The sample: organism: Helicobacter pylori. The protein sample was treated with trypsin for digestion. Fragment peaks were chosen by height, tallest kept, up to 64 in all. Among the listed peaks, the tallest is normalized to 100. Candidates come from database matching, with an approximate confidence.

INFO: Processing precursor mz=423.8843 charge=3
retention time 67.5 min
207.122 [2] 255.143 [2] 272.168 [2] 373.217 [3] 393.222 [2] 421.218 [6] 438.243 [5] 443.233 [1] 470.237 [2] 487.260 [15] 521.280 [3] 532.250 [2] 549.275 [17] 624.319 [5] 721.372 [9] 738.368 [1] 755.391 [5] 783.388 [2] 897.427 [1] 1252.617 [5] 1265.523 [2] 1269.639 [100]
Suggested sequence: RTYQPHNTPR, probability 0.99
Precursor error: -5.0 ppm
Bonds covered: 6 of 9
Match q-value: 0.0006
Organism: Helicobacter pylori
Residues whose order the peaks leave open: R1-Y3, P9-R10
Identified fragments: y2-NH3 (255.14), y2 (272.17), y3 (373.22), a3 (393.22), b3 (421.22), y4-NH3 (470.24), y4 (487.26), a4 (521.28), b4-NH3 (532.25), b4 (549.28), y5 (624.32), y6 (721.37), a6 (755.39), b6 (783.39), b7 (897.43), prec (1269.64)